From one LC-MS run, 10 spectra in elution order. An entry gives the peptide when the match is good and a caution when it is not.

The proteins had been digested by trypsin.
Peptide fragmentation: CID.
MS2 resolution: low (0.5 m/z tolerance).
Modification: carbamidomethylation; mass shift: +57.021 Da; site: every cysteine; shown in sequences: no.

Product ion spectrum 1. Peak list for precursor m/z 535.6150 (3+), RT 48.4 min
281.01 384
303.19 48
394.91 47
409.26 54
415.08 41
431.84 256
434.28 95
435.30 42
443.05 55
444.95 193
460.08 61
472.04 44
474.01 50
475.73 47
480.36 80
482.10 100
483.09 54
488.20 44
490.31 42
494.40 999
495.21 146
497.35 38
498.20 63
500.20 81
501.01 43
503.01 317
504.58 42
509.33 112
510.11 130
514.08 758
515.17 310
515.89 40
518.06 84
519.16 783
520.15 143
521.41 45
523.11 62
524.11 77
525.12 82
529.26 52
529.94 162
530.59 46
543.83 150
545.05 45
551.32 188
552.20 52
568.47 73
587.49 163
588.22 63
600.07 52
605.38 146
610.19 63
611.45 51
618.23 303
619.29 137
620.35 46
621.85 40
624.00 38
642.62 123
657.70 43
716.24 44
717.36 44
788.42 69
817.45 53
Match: RWQAFQAVVSEQR
Reliability: very high, 99%
Close rivals: none
Fragment ions: y2 +QR (303.19) | y4 +SE (519.16) | y5 +V (618.23) | y7 +AV (788.42) | b6 (817.45) | b7++ +A (444.95) | b8++ +V (494.40) | b9++ +V (543.83) | b10++ +S (587.49) | b4-NH3 (525.12) | p-H2O+++ (529.94) | y4 M+1 (520.15) | y5 M+1 (619.29)

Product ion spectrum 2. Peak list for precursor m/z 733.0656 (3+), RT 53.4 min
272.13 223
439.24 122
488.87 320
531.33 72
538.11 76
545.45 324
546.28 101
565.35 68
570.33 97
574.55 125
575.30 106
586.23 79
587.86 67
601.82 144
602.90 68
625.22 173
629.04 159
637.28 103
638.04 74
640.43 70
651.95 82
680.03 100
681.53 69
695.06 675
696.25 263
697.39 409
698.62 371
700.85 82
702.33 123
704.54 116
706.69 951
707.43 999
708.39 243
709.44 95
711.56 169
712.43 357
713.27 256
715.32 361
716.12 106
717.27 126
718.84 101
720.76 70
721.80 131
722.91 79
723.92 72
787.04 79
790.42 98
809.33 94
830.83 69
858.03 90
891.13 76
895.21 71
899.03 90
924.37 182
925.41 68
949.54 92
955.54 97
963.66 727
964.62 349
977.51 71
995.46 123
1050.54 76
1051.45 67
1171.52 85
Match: NLLNRHEVILADIASHEPR
Reliability: very high, 99%
Close rivals: none
Fragment ions: y2 +PR (272.13) | y4 +HE (538.11) | y5 +S (625.22) | y6 +A (696.25) | y7 +I (809.33) | y8 +D (924.37) | y9 +A (995.46) | b7++ (439.24) | b8++ +V (488.87) | b9++ +I (545.45) | b10++ +L (601.82) | b11++ +A (637.28) | b12++ +D (695.06) | b14++ +IA (787.04) | b16++ +SH (899.03) | b17++ +E (963.66) | y8 M+1 (925.41)

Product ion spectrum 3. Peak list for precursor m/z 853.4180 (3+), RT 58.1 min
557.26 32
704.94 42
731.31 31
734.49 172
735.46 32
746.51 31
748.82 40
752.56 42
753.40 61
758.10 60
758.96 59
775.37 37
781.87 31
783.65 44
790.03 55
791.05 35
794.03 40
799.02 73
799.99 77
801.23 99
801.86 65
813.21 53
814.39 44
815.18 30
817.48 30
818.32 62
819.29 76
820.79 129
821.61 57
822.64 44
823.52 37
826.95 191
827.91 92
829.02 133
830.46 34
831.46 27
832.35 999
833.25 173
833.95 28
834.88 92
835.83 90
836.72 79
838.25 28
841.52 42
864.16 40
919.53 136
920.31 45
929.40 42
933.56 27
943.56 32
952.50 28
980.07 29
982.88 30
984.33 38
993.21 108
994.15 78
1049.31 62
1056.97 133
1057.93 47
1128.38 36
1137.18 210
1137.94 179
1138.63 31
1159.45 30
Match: VWCQFLQEGCHPLVTSAVDRR
Reliability: high, 90%
Close rivals: none
Fragment ions: y13++ (734.49) | y17++ (993.21) | y19++ +CQ (1137.18) | y20+++ +W (820.79) | y16++ or b15-H2O++ (919.53) | b18++ or y18++ (1056.97)

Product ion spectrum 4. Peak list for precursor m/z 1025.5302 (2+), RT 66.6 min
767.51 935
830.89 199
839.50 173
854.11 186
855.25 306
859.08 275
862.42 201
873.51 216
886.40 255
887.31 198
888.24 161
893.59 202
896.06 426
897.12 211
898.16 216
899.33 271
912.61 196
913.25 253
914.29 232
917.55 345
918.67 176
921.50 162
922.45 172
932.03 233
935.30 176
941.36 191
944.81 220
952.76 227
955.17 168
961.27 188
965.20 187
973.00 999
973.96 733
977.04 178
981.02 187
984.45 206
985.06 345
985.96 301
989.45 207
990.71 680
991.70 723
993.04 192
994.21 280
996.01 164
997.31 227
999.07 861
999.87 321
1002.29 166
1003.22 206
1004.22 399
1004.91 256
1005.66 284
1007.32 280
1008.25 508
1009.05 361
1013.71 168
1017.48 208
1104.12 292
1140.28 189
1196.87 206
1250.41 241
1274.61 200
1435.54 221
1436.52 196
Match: VSSQDYGRDLQSVQNLLK
Reliability: high, 90%
Close rivals: none
Fragment ions: y13++ (767.51) | b8 (893.59) | b9 +D (1008.25) | b13 (1435.54) | b16++ +QNL (896.06) | b13 M+1 (1436.52)

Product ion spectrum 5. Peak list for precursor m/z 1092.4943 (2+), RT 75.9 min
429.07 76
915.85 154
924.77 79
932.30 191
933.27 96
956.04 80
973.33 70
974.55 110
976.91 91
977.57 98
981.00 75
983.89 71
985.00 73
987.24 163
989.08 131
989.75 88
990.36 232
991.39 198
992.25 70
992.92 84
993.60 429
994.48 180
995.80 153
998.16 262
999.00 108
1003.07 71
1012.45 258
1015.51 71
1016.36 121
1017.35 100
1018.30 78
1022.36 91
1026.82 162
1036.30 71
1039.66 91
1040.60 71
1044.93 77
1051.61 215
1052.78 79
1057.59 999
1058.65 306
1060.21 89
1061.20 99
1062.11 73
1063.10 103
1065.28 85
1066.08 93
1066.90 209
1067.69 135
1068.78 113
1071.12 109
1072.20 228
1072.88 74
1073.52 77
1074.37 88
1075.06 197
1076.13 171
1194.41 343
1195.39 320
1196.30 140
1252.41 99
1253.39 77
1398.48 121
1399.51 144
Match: GRSQPAGYDYVGFTNSFFGN
Reliability: high, 90%
Close rivals: none
Fragment ions: y9 (990.36) | y11 +YV (1252.41) | b4 (429.07) | b9 (932.30) | b11 +YV (1194.41) | b13 +GF (1398.48) | y9-NH3 (973.33) | b11 M+1 (1195.39) | y11 M+1 (1253.39)

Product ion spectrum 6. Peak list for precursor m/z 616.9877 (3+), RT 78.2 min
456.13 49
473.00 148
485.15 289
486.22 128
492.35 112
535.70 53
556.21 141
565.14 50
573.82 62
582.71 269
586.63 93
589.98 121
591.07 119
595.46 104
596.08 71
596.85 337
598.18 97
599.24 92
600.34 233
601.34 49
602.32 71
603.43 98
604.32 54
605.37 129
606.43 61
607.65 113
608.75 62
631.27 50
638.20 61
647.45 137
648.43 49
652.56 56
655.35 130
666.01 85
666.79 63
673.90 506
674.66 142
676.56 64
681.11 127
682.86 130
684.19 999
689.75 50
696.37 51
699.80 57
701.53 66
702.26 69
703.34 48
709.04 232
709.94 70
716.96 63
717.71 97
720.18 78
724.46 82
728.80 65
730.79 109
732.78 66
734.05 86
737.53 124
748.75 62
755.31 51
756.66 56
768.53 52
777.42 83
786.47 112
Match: unassigned

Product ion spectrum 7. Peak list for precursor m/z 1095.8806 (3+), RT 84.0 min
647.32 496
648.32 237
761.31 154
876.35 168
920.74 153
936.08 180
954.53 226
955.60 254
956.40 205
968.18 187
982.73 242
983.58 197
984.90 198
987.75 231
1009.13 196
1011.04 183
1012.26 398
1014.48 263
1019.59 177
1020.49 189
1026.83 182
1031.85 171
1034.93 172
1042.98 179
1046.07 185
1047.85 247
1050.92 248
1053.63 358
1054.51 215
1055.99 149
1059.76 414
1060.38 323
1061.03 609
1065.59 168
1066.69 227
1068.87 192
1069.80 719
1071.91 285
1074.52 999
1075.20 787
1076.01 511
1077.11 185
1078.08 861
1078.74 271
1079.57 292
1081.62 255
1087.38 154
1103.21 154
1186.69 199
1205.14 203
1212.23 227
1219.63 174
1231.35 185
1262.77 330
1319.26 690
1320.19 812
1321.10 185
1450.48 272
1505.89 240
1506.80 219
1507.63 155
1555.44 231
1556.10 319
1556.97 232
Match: not identified

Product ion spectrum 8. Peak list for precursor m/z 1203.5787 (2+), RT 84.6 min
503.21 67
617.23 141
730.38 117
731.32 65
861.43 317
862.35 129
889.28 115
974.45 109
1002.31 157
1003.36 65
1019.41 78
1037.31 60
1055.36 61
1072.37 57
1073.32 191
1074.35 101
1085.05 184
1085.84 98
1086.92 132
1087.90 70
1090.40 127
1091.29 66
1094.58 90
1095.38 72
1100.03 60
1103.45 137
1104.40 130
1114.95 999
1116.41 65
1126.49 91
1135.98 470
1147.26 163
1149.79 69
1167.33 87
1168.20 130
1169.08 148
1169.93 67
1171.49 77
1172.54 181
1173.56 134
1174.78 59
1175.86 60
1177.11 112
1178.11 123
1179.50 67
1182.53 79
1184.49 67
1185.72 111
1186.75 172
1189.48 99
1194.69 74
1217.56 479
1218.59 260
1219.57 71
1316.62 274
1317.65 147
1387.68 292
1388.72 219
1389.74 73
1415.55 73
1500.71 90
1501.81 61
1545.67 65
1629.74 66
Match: QQDFEEELAVNEIMLNNLEK
Reliability: very high, 99%
Close rivals: none
Fragment ions: y4 (503.21) | y5 +N (617.23) | y6 +L (730.38) | y7 +M (861.43) | y8 +I (974.45) | y9 +E (1103.45) | y10 +N (1217.56) | y11 +V (1316.62) | y12 +A (1387.68) | y13 +L (1500.71) | y14 +E (1629.74) | b8 (1019.41) | b9 +A (1090.40) | b10 +V (1189.48) | b13 +NEI (1545.67) | b7-NH3 (889.28) | b8-NH3 (1002.31) | b9-H2O (1072.37) | b9-NH3 (1073.32) | b10-H2O (1171.49) | b10-NH3 (1172.54) | b12-NH3 (1415.55) | p-H2O++ (1194.69) | y6 M+1 (731.32) | y7 M+1 (862.35) | b8-NH3 M+1 (1003.36) | b9-NH3 M+1 (1074.35) | b9 M+1 (1091.29) | b10-NH3 M+1 (1173.56) | y10 M+1 (1218.59) | y11 M+1 (1317.65) | y12 M+1 (1388.72) | y13 M+1 (1501.81)

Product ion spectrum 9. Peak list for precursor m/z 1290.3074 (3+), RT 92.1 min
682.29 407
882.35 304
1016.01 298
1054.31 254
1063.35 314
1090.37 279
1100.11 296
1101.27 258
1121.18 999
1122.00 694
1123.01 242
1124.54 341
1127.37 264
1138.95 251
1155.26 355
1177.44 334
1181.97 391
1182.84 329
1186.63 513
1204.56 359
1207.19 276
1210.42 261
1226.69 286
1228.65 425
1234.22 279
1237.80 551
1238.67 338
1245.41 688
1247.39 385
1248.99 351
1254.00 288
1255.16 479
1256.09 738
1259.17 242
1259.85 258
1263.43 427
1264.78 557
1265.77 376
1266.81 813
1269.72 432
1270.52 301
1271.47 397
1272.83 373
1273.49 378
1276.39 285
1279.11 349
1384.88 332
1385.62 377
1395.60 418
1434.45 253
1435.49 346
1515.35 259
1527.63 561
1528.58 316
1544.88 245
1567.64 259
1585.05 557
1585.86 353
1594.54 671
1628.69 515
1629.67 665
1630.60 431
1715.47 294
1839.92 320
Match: DLEDETLWVEERLPLAQSADYGTNLQTVQLFM[+15.9949]K
Reliability: high, 90%
Close rivals: none
Fragment ions: y5 (682.29) | y7 +TV (882.35) | y12 (1395.60) | y18++ (1016.01) | y20++ +PL (1121.18) | y21++ +L (1177.44) | y22++ +R (1256.09) | y24++ +EE (1384.88) | y25++ +V (1434.45) | y26++ +W (1527.63) | b13 (1628.69) | b18++ (1063.35) | b27++ (1544.88) | b28++ +V (1594.54) | b18-H2O++ or b18-NH3++ (1054.31) | b21++ or y10 (1237.80)

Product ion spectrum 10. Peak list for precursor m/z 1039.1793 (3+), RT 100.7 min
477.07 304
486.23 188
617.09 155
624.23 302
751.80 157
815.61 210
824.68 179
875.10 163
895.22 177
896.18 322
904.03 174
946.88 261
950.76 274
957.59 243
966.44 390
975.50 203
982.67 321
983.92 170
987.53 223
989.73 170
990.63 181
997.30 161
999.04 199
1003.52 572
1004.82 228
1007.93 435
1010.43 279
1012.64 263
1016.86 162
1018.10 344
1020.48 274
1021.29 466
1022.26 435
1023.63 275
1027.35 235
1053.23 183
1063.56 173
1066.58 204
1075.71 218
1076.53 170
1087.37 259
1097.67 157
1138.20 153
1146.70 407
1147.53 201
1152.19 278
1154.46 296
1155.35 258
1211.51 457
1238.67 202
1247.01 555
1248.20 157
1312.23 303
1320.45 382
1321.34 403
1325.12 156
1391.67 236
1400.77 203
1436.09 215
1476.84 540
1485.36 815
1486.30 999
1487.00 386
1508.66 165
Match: CLDFWSLVKDNSIIAQATSAAEAFCAVK
Reliability: high, 90%
Close rivals: none
Fragment ions: y4 (477.07) | y5 +F (624.23) | y8 +AEA (895.22) | y9 +A (966.44) | y11 +TS (1154.46) | y21++ (1097.67) | b8 (1021.29) | b19++ (1075.71) | b21++ +AA (1146.70) | b22++ +E (1211.51) | b23++ +A (1247.01) | b24++ +F (1320.45) | b26++ +CA (1436.09) | b27++ +V (1485.36) | b19-H2O++ (1066.58) | y11 M+1 (1155.35)